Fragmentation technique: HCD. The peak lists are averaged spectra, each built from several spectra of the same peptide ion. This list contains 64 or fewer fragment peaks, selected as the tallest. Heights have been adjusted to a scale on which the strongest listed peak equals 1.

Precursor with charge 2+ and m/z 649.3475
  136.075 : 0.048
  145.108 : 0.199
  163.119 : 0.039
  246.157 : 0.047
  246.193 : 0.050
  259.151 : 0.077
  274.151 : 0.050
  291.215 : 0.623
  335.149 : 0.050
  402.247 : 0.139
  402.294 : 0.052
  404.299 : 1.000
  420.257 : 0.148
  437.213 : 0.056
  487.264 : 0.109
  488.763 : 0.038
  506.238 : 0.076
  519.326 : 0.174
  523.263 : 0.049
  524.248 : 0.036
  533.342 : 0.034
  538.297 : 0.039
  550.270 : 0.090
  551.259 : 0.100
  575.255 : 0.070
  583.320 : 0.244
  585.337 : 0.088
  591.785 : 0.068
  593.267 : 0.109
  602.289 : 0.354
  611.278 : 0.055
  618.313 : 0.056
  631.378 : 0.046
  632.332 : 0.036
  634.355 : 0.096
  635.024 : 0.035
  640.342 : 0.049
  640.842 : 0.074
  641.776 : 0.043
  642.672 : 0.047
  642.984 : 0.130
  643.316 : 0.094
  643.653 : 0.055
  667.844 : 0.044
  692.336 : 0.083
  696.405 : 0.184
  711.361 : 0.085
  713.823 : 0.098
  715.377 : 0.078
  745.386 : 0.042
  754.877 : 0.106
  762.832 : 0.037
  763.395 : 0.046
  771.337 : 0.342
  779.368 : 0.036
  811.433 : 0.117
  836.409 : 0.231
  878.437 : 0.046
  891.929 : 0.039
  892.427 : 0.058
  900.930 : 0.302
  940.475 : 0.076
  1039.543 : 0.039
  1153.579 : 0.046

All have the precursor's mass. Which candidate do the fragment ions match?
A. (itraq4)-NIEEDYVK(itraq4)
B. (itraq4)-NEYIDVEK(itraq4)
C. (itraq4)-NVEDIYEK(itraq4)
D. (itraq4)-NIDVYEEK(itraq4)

C. The b and y ion matches total 3 for A, 9 for B, 12 for C and 7 for D.

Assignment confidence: high, 99%
Peak assignments:
imm. Y 136.075
cleaved tag 145.108
b1+ 259.151
y1+ 291.215
y2-H2O+ 402.247
y2+ 420.257
b3+ 487.264
y3+ 583.320
b4+ 602.289
prec-H2O++ 640.342
prec-H2O++ M+1 640.842
y4+ 696.405
b5+ 715.377
y5+ 811.433
b6+ 878.437
y6+ 940.475
y7+ 1039.543